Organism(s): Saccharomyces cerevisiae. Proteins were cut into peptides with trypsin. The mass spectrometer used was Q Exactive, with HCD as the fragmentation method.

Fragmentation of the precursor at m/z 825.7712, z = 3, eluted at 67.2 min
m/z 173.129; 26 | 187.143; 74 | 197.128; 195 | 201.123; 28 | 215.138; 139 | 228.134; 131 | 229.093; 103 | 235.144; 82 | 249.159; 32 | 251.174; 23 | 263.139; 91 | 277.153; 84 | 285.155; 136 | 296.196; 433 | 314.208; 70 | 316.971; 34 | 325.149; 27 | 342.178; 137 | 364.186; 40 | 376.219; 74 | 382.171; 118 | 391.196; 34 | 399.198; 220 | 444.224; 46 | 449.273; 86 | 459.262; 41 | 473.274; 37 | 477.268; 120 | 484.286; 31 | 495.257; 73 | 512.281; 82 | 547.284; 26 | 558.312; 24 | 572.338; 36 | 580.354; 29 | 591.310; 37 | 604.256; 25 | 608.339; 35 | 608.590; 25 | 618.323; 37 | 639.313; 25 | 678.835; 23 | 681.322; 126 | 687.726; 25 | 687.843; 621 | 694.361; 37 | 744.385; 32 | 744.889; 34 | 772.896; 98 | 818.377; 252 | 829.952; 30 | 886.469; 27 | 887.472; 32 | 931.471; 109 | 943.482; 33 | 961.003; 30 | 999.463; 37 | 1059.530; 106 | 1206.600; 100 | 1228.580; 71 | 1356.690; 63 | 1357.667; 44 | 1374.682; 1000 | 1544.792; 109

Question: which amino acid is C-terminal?
It is lysine (K).

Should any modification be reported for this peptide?
No, none.

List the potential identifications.
LTVYLNNLGIPAFQIHSSMTQK
Conf.: very high, 99%

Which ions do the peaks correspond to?
y3 376.219
y6 681.322
y7 818.377
y8 931.471
y9 1059.530
y10 1206.600
y11(2+) 639.313
y12 1374.682
y12(2+) 687.843
y13(2+) 744.385
y14 1544.792
y14(2+) 772.896
y16(2+) 886.469
y17(2+) 943.482
b2 215.138
b3 314.208
b4 477.268
y12-H2O 1356.690
y12-NH3 1357.667
y12-H2O(2+) 678.835
b2-H2O 197.128
b3-H2O 296.196
b4-H2O 459.262
b5-H2O 572.338
a2 187.143
a4 449.273
int. TV-CO 173.129
int. TV 201.123
int. LN 228.134
int. NN 229.093
int. VY-CO 235.144
int. YL-CO 249.159
int. VY 263.139
int. YL 277.153
int. NLG 285.155
int. LNN 342.178
int. TVY 364.186
int. YLN 391.196
int. NNLG 399.198
int. PAFQ 444.224
y13(2+)+i 744.889

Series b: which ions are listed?
b2, b3 and b4.